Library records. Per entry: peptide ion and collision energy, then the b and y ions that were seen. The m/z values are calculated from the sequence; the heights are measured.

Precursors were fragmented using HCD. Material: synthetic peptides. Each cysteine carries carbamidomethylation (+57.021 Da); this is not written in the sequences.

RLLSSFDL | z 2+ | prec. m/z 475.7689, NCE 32
132.102  529 y_1
247.129  310 y_2
270.192  30 b_2
383.277  120 b_3
470.309  110 b_4
557.341  480 b_5
704.409  370 b_6
819.436  999 b_7

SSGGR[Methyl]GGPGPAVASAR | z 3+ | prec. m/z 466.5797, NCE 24
175.071  120 b_2
175.119  30 y_1
246.156  30 y_2
252.150  20 y_5++
333.188  270 y_3
335.667  30 b_8++
336.195  410 y_7++
364.178  80 b_9++
404.225  480 y_4
412.704  140 b_10++
413.233  80 y_9++
448.223  370 b_11++
497.757  150 b_12++
503.294  390 y_5
533.275  40 b_13++
573.274  120 b_7
574.331  230 y_6
576.791  20 b_14++
583.823  60 y_13++
612.334  999 y_14++
655.850  210 y_15++
671.383  170 y_7
727.348  440 b_9
728.405  100 y_8
895.438  130 b_11

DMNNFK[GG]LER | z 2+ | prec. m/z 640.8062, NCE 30
175.119  519 y_1
247.075  380 b_2
304.162  490 y_2
361.118  200 b_3
403.730  90 y_5++
417.246  909 y_3
460.751  140 y_6++
475.161  160 b_4
517.773  310 y_7++
583.293  100 y_8++
622.229  190 b_5
659.383  949 y_4
806.452  859 y_5
864.367  40 b_6
920.495  829 y_6
977.451  30 b_7
1034.538  999 y_7

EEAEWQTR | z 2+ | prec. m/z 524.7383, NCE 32
175.119  110 y_1
259.092  150 b_2
276.167  250 y_2
295.656  50 y_4++
330.130  40 b_3
404.225  430 y_3
459.172  20 b_4
590.305  999 y_4
719.347  370 y_5
790.384  759 y_6
919.427  90 y_7

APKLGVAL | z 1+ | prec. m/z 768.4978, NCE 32
169.097  180 b_2
203.139  20 y_2
297.192  390 b_3
410.276  629 b_4
467.298  250 b_5
472.313  50 y_5
566.366  999 b_6
600.408  200 y_6
637.403  440 b_7
697.461  120 y_7

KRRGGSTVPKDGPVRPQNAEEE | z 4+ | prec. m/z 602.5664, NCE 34
148.060  515 y_1
277.103  105 y_2
372.217  21 b_7++
394.895  74 b_11+++
406.146  11 y_3
413.902  42 b_12+++
421.751  168 b_8++
470.278  32 b_9++
479.276  53 b_14+++
531.310  105 b_15+++
534.325  147 b_10++
591.839  379 b_11++
606.347  116 b_17+++
620.349  42 b_12++
644.361  326 b_18+++
668.040  389 b_19+++
711.054  999 b_20+++
754.068  368 b_21+++
842.495  21 b_8

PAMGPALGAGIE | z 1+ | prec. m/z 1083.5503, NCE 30
169.097  340 b_2
300.138  200 b_3
357.159  619 b_4
525.249  999 b_6
559.309  180 y_6
638.333  869 b_7
695.354  440 b_8
727.398  440 y_8
766.392  420 b_9
784.420  340 y_9
823.413  500 b_10
915.460  150 y_10
936.497  370 b_11

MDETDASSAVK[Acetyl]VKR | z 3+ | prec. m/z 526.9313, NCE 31
175.119  140 y_1
247.075  440 b_2
286.698  30 y_4++
303.214  90 y_2
336.232  40 y_5++
371.750  60 y_6++
376.117  100 b_3
402.282  130 y_3
415.266  130 y_7++
458.782  250 y_8++
477.165  20 b_4
494.301  350 y_9++
551.814  420 y_10++
572.388  290 y_4
592.192  20 b_5
602.338  689 y_11++
666.859  509 y_12++
671.456  250 y_5
724.373  999 y_13++
742.493  220 y_6
829.525  350 y_7
916.557  390 y_8
987.595  160 y_9
1102.621  120 y_10
1203.669  60 y_11

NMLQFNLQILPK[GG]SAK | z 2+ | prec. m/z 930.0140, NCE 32
147.113  60 y_1
246.091  330 b_2
305.182  60 y_3
359.175  290 b_3
487.233  110 b_4
547.320  30 y_4
634.302  50 b_5
644.373  999 y_5
757.457  370 y_6
861.429  50 b_7
870.541  200 y_7
989.487  40 b_8
998.599  180 y_8
1111.683  140 y_9
1225.726  190 y_10
1372.795  190 y_11
1500.853  60 y_12

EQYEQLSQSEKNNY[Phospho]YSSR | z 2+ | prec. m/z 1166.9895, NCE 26
175.119  350 y_1
258.108  250 b_2
262.151  230 y_2
349.183  519 y_3
421.172  480 b_3
512.246  579 y_4
678.273  310 b_5
755.276  260 y_5
771.815  90 y_12++
791.357  599 b_6
828.357  190 y_13++
869.319  390 y_6
878.389  240 b_7
892.386  440 y_14++
956.907  450 y_15++
983.362  999 y_7
1006.448  220 b_8
1038.439  969 y_16++
1093.480  330 b_9
1102.468  90 y_17++
1111.457  699 y_8
1222.522  290 b_10
1240.499  250 y_9
1327.531  799 y_10
1542.622  959 y_12
1655.706  270 y_13

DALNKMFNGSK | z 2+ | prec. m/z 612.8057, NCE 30
147.113  100 y_1
187.071  260 b_2
234.145  60 y_2
291.166  150 y_3
300.155  100 b_3
405.209  200 y_4
406.210  50 y_7++
463.232  220 y_8++
519.774  539 y_9++
542.293  90 b_5
552.278  370 y_5
555.292  90 y_10++
673.334  40 b_6
683.318  999 y_6
811.413  40 y_7
820.402  20 b_7
925.456  669 y_8
1038.540  150 y_9

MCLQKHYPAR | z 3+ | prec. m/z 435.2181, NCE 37
172.108  30 y_3++
175.119  500 y_1
246.156  60 y_2
292.078  150 b_2
322.169  190 y_5++
343.209  999 y_3
386.217  60 y_6++
405.162  20 b_3
450.246  20 y_7++
506.272  779 y_4
506.788  50 y_8++
586.803  70 y_9++
643.331  819 y_5
771.426  370 y_6
899.485  190 y_7
1012.569  20 y_8

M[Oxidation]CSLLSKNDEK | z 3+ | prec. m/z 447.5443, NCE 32
147.113  773 y_1
276.155  972 y_2
308.073  400 b_2
317.164  93 y_5++
360.680  466 y_6++
391.182  226 y_3
395.105  146 b_3
417.222  613 y_7++
473.764  173 y_8++
505.225  826 y_4
508.189  107 b_4
517.280  386 y_9++
597.295  280 y_10++
633.320  373 y_5
720.352  999 y_6
833.436  386 y_7

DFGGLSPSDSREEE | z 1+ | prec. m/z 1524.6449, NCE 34
377.146  30 b_4
490.230  10 b_5
562.247  30 y_4
577.262  20 b_6
649.279  999 y_5
764.306  20 y_6
948.391  60 y_8
1035.422  30 y_9
1119.506  30 b_11
1205.528  10 y_11
1248.549  20 b_12
1262.550  40 y_12
1377.592  40 b_13
1409.618  280 y_13